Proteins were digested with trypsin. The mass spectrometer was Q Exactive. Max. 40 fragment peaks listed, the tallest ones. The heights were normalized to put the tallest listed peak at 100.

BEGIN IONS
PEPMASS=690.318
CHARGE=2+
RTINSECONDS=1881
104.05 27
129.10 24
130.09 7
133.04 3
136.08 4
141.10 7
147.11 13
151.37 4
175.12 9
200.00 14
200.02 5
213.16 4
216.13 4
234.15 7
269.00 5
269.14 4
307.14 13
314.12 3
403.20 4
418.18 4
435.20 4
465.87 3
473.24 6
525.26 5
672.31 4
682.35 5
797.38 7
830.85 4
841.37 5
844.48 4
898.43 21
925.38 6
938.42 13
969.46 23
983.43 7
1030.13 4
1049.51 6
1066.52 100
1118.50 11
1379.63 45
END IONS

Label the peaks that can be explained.
147.11 (y1); 234.15 (y2); 682.35 (y5); 797.38 (y6); 898.43 (y7); 969.46 (y8); 1066.52 (y9); 314.12 (b3); 983.43 (b9); 129.10 (y1-H2O); 130.09 (y1-NH3); 216.13 (y2-H2O); 1379.63 (p); 104.05 (imm. M); 136.08 (imm. Y)

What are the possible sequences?
[Gln->pyro-Glu]-QAMPATDREYSK - 0.99

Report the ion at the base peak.
You are looking at y9 at m/z 1066.52, which corresponds to the last 9 residues (PATDREYSK), charge 1+.

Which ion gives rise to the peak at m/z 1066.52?
Ion y9 is the peak at m/z 1066.52: the last 9 residues (PATDREYSK), charge 1+.